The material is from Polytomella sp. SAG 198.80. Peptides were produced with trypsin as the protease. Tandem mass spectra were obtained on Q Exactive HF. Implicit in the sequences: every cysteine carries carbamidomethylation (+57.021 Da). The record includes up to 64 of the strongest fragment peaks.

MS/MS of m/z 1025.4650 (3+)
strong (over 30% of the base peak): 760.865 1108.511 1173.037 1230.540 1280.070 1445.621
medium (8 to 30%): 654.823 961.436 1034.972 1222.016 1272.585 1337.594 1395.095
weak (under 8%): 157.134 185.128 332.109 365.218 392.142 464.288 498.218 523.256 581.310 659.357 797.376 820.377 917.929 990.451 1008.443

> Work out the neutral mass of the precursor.
Neutral mass: 3073.373 Da; formula: (m/z − 1.00728) × 3.

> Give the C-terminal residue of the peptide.
That is arginine (R).

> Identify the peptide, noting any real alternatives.
ALTDDVDEFFSQADPDRENLCLYGQR
How sure: 99%
Runners-up: n/a

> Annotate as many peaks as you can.
a2 at 157.134, b2 at 185.128, TDD internal at 332.109, DEF internal at 392.142, b5-H2O at 498.218, y4 at 523.256, y10^2 at 654.823, y12^2 at 760.865, y15^2 at 917.929, y16^2 at 961.436, y17^2 at 1034.972, y18^2 at 1108.511, y19^2 at 1173.037, y20-NH3^2 at 1222.016, y20^2 at 1230.540, y21^2 at 1280.070, y22^2 at 1337.594, y23^2 at 1395.095, y24^2 at 1445.621

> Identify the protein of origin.
Alfin N-terminal domain-containing protein (PPAR00522_LOCUS1895, A0A7S0YAB0, Polytomella parva), residues 24 to 49.

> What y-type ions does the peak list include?
y4, y10, y12, y15, y16, y17, y18, y19, y20, y21, y22, y23 and y24.

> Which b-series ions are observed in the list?
b2.

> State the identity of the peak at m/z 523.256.
The ion observed at m/z 523.256 is y4. It represents the last 4 residues (YGQR), charge 1+.